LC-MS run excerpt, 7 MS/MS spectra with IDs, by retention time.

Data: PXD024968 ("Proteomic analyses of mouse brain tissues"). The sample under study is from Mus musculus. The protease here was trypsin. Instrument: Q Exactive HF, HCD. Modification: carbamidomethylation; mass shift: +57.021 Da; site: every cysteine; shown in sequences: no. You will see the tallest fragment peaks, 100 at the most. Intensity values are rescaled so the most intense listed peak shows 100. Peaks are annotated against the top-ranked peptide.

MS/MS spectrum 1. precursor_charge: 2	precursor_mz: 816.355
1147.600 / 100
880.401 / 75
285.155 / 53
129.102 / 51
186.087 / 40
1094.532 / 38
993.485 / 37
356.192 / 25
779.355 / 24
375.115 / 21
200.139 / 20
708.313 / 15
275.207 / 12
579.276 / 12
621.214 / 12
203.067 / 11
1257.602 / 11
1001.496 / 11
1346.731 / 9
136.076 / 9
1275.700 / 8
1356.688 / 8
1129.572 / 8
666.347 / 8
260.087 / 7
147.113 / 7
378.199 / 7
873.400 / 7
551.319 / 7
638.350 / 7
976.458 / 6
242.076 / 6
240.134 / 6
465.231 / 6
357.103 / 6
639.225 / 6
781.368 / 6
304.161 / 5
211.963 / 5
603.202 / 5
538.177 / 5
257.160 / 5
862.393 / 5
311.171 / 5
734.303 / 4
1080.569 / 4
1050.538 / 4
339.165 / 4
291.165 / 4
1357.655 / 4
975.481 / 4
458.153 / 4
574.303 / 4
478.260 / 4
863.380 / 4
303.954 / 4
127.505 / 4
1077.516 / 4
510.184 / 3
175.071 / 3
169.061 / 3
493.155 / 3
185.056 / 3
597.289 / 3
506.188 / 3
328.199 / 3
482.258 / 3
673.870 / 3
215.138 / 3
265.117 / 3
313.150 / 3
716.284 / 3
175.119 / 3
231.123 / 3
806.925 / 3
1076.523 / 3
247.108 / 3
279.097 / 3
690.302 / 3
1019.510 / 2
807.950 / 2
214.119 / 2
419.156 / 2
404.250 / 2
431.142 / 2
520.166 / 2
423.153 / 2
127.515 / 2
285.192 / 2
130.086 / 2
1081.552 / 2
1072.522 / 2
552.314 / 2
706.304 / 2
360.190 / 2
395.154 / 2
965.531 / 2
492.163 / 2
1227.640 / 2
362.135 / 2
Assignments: 129.102: y1-18, 130.086: y1-17, 136.076: Y immonium, 147.113: y1, 175.071: a2, 185.056: b2-18, 203.067: b2, 215.138: internal TI, 242.076: b3-18, 247.108: internal YT-18, 260.087: b3, 265.117: internal YT, 279.097: internal DY, 291.165: y3, 357.103: b4-18, 360.190: y4-18, 375.115: b4, 378.199: y4, 423.153: internal SGDY, 465.231: y5, 510.184: a5, 520.166: b5-18, 538.177: b5, 579.276: y6, 621.214: b6-18, 639.225: b6, 690.302: y7-18, 708.313: y7, 734.303: b7-18, 779.355: y8, 862.393: y9-18, 863.380: y9-17, 880.401: y9, 975.481: y10-18, 976.458: y10-17, 993.485: y10, 1076.523: y11-18, 1077.516: y11-17, 1094.532: y11, 1257.602: y12
Call: DSGDYTITAENSSGSK - firm, 99%
Elemental formula: C65H102N18O31
From protein: Titin (Ttn, A2ASS6)
Species: Mus musculus
Likely interfering peptide: ANVAKPGLVDDFEKK/2 at m/z 815.94, with 186.087: b2, 275.207: y2, 285.155: b3, 356.192: b4, 404.250: y3, 551.319: y4, 666.347: y5, 781.368: y6, 1080.569: b11, 1147.600: y10, 1227.640: b12, 1275.700: y11, 1346.731: y12, 1356.688: b13

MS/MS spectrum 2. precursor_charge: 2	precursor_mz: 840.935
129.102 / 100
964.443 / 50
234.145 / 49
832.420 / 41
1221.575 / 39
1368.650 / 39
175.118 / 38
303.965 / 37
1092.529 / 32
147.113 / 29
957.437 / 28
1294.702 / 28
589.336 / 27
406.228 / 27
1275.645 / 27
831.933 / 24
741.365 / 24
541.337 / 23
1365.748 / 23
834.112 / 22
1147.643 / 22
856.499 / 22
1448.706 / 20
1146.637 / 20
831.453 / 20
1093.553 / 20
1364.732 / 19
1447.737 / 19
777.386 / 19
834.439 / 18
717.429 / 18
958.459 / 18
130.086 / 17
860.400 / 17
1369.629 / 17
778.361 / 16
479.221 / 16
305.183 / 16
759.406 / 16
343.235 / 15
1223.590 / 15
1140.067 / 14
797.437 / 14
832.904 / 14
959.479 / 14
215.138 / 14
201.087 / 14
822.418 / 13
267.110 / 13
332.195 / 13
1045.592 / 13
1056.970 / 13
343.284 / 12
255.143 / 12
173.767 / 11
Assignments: 129.102: y1-18, 130.086: y1-17, 147.113: y1, 234.145: y2, 305.183: y3, 332.195: internal ALF, 406.228: y4, 589.336: b5, 717.429: b6, 741.365: y12^2, 778.361: y7, 831.933: prec-18^2, 832.420: prec-17^2, 964.443: y8, 1092.529: y9, 1221.575: y10, 1275.645: b10, 1368.650: y11, 1447.737: b12
Call: KALFEKWEQDTASK - firm, 99%
Elemental formula: C76H117N19O24
From protein: Smoothelin-like protein 2 (Smtnl2, Q8CI12)
Species: Mus musculus

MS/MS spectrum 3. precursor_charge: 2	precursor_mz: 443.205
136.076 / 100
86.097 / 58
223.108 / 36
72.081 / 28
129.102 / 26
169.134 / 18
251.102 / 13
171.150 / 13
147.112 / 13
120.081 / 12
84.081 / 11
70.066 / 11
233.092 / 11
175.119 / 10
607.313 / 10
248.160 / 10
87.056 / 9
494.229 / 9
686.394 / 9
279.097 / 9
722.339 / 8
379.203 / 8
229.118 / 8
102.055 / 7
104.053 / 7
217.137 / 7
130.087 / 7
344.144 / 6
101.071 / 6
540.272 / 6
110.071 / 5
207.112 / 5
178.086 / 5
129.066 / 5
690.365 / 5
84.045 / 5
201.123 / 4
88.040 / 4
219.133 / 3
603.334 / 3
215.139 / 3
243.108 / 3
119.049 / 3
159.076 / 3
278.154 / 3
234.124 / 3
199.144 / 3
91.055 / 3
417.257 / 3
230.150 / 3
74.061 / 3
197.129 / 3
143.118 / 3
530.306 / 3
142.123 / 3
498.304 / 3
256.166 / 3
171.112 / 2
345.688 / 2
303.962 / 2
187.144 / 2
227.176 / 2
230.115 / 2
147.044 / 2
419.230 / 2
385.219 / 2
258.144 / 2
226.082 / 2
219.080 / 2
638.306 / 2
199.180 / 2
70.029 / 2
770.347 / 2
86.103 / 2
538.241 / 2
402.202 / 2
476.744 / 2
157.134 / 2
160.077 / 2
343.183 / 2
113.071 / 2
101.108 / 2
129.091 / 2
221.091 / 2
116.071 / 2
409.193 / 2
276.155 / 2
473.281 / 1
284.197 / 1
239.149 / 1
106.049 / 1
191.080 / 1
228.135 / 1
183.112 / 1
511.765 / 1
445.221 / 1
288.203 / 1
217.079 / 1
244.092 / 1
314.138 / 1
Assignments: 74.061: T immonium, 84.081: K-17 immonium, 86.097: L/I immonium, 88.040: D immonium, 101.108: K immonium, 104.053: M immonium, 129.102: y1-18, 130.087: y1-17, 136.076: Y immonium, 147.112: y1, 230.150: y2-18, 248.160: y2, 251.102: a2, 279.097: b2, 344.144: internal DID, 379.203: y3, 494.229: y4, 607.313: y5, 722.339: y6
Call: YDIDMTK - firm, 99%
Elemental formula: C38H60N8O14S
From protein: NADH dehydrogenase [ubiquinone] iron-sulfur protein 8, mitochondrial (Ndufs8, Q8K3J1)
Species: Mus musculus

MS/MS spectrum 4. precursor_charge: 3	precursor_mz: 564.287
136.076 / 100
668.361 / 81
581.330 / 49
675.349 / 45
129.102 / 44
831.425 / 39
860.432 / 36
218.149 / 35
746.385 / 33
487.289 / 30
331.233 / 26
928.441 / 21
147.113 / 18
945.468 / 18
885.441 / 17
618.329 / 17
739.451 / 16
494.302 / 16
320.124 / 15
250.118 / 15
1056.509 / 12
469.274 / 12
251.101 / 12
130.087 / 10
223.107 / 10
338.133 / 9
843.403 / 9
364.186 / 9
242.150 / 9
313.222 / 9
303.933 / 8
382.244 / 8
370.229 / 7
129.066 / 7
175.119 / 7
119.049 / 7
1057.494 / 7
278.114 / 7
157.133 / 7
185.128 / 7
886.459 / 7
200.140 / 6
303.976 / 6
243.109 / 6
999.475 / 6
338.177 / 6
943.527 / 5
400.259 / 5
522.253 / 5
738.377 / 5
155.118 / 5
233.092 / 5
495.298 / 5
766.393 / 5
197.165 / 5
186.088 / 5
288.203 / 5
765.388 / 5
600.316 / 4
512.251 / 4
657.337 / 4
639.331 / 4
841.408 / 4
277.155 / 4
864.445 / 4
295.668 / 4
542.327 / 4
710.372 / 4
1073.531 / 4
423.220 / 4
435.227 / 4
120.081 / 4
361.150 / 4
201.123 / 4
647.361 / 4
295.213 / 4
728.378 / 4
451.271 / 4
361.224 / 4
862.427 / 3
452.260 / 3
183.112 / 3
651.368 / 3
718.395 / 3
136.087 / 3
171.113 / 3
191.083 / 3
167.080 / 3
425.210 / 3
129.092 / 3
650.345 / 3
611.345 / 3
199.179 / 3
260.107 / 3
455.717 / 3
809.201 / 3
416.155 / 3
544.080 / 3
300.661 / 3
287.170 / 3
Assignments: 129.066: internal GA, 129.102: y1-18, 130.087: y1-17, 136.076: Y immonium, 147.113: y1, 157.133: internal AL-28, 183.112: b2-17, 185.128: internal AL, 186.088: internal AN, 200.140: b2, 201.123: y2-17, 218.149: y2, 223.107: internal YS-28, 233.092: internal YS-18, 243.109: internal GAN, 250.118: internal NY-28, 251.101: internal YS, 260.107: internal MGA, 277.155: internal YL, 278.114: internal NY, 295.213: b3-18, 300.661: b6-18^2, 313.222: b3, 320.124: internal YSS-18, 331.233: y3, 338.133: internal YSS, 338.177: b7^2, 364.186: internal SYL, 382.244: b4-18, 400.259: b4, 435.227: internal SYLA, 469.274: b5-18, 487.289: b5, 494.302: y4, 512.251: b10^2, 581.330: y5, 600.316: b6-18, 618.329: b6, 650.345: y6-18, 657.337: b7-18, 668.361: y6, 675.349: b7, 718.395: a8, 728.378: b8-18, 746.385: b8, 831.425: y7, 843.403: b9-17, 860.432: b9, 928.441: y8-17, 945.468: y8, 999.475: y9-17, 1056.509: y10-17, 1073.531: y10
Call: KALSSMGANYSSYLAK - firm, 99%
Elemental formula: C74H119N19O24S
From protein: Troponin T, fast skeletal muscle (Tnnt3, Q9QZ47)
Species: Mus musculus

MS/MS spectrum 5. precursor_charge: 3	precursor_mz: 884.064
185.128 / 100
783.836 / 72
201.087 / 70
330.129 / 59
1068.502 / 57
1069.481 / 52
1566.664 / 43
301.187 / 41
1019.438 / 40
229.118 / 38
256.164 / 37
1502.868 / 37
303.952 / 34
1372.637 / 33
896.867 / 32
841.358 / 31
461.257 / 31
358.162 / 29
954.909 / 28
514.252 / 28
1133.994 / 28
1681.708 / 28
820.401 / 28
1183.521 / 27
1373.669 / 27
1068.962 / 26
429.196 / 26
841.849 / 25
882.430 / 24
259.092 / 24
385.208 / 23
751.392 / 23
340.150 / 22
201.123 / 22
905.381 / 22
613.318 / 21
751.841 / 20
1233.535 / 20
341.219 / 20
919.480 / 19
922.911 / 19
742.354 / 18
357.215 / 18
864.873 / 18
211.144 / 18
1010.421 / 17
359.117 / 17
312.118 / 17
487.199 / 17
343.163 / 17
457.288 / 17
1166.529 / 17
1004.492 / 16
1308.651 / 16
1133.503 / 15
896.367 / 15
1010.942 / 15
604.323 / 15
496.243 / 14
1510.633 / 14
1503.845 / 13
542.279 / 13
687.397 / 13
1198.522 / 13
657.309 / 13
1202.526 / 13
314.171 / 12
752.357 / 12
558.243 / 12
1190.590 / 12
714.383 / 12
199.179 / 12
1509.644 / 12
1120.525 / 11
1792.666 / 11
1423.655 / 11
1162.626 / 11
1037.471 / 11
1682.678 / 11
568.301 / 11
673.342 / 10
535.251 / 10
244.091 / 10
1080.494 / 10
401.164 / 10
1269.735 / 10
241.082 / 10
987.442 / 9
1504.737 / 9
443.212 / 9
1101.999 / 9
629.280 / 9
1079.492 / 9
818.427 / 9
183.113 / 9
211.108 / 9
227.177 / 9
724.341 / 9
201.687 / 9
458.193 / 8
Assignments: 185.128: b2, 201.087: internal AE, 201.123: internal EV-28, 211.108: internal EV-18, 229.118: internal EV, 241.082: internal EE-18, 244.091: internal QD, 256.164: b3, 259.092: internal EE, 301.187: y3, 312.118: internal AEE-18, 314.171: internal LAE, 330.129: internal AEE, 340.150: internal EEV-18, 343.163: internal VQD, 357.215: a4, 358.162: internal EEV, 385.208: b4, 429.196: internal AEEV, 443.212: internal LAEE, 457.288: y4, 496.243: b5-18, 514.252: b5, 604.323: y5, 613.318: b6, 687.397: y6-64, 724.341: b7-18, 742.354: b7, 751.392: y6, 751.841: y14-64^2, 783.836: y14^2, 841.358: y15^2, 882.430: y7, 896.367: y16-18^2, 896.867: y16-17^2, 905.381: y16^2, 922.911: y17-64^2, 954.909: y17^2, 987.442: y18-64^2, 1004.492: y9-64, 1010.421: y18-18^2, 1019.438: y18^2, 1068.502: y9, 1068.962: y19^2, 1133.503: y20^2, 1183.521: y10, 1233.535: y22^2, 1509.644: y13, 1566.664: y14, 1681.708: y15
Call: ALAEEVEVQDGPNDDGEMFM(ox)RPGK - firm, 99%
Elemental formula: C110H172N30O42S2
From protein: Cytochrome c1, heme protein, mitochondrial (Cyc1, Q9D0M3)
Species: Mus musculus

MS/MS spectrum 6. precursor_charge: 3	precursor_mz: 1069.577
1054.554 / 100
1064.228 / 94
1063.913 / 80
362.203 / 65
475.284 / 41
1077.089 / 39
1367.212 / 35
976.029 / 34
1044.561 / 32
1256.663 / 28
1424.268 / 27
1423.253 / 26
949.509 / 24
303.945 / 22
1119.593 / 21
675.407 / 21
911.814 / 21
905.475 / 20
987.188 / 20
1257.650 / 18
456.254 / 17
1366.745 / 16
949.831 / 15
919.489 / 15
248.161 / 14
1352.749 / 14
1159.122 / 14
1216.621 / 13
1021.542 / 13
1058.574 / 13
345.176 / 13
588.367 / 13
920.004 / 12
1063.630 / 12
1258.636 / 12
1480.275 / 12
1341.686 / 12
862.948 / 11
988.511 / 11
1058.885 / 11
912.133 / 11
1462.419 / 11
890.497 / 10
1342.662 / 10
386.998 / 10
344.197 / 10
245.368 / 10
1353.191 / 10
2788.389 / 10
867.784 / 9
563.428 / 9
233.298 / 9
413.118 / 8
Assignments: 248.161: y2, 344.197: y3-18, 345.176: y3-17, 362.203: y3, 456.254: b4, 475.284: y4, 588.367: y5, 675.407: y6, 862.948: b15^2, 890.497: y8, 919.489: b16^2, 976.029: b17^2, 1044.561: b18^2, 1054.554: b9, 1063.913: prec-17^3, 1077.089: y19^2, 1119.593: y10, 1159.122: b20^2, 1256.663: y11, 1257.650: b22-18^2, 1341.686: b12, 1366.745: b24^2, 1367.212: y24-18^2, 1423.253: b25^2, 1480.275: b26^2
Call: RVAEQELLDASERVQLLHTQNTSLINTK - good, 90%
Elemental formula: C136H232N42O47
From protein: Myosin-4 (Myh4, Q5SX39)
Species: Mus musculus

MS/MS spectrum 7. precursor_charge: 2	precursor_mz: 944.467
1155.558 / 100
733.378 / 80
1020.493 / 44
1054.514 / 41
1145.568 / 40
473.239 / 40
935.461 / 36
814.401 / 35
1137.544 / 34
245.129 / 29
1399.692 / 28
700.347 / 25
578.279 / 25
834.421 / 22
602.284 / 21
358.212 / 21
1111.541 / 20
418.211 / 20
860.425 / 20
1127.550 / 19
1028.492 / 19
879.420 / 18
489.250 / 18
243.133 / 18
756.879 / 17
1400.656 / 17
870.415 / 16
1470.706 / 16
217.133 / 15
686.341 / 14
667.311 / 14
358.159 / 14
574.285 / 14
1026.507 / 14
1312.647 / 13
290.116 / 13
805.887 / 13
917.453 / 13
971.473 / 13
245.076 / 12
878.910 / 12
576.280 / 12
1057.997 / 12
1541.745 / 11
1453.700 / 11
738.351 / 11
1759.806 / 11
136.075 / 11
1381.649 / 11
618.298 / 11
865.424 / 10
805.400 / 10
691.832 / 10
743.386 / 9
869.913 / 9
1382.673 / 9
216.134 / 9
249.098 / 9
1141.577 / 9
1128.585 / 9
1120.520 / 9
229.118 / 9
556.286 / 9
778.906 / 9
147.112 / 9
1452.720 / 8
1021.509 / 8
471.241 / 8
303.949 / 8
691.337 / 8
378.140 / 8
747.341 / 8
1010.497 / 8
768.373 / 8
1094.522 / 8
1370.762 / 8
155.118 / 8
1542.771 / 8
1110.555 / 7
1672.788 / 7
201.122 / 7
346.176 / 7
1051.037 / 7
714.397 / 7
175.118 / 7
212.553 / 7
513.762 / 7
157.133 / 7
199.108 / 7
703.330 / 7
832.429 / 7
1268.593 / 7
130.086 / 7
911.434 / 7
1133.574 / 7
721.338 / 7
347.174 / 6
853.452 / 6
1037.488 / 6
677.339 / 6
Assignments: 199.108: b2-17, 201.122: internal LD-28, 216.134: b2, 217.133: internal PF-28, 229.118: internal LD, 243.133: y2-18, 245.076: internal DE, 245.129: internal PF, 290.116: internal SMA, 346.176: internal TPF, 347.174: b3, 358.159: y3-18, 358.212: internal PFL, 418.211: b4, 471.241: b5-18, 473.239: internal PFLD, 489.250: b5, 576.280: b6, 578.279: b12^2, 602.284: internal PFLDE, 618.298: b13-17^2, 691.337: b14-18^2, 691.832: b14-17^2, 700.347: b14^2, 733.378: y6, 747.341: b8, 756.879: b15^2, 805.400: b16-18^2, 805.887: b16-17^2, 814.401: b16^2, 832.429: a9, 834.421: y7, 860.425: b9, 869.913: b17-18^2, 870.415: b17-17^2, 878.910: b17^2, 879.420: b17^2 13C, 917.453: b10, 935.461: prec-18^2, 971.473: y8, 1010.497: y9-18, 1026.507: a11, 1028.492: y9, 1037.488: b11-17, 1054.514: b11, 1127.550: a12, 1137.544: b12-18, 1141.577: y10, 1155.558: b12, 1312.647: y12, 1381.649: b14-18, 1382.673: b14-17, 1399.692: b14, 1452.720: y14-18, 1453.700: y14-17, 1470.706: y14, 1541.745: y15, 1672.788: y16, 1759.806: y17
Call: KSMAASGNLGHTPFLDEL - firm, 99%
Elemental formula: C82H130N22O27S
From protein: Cytochrome b-c1 complex subunit 2, mitochondrial (Uqcrc2, Q9DB77)
Species: Mus musculus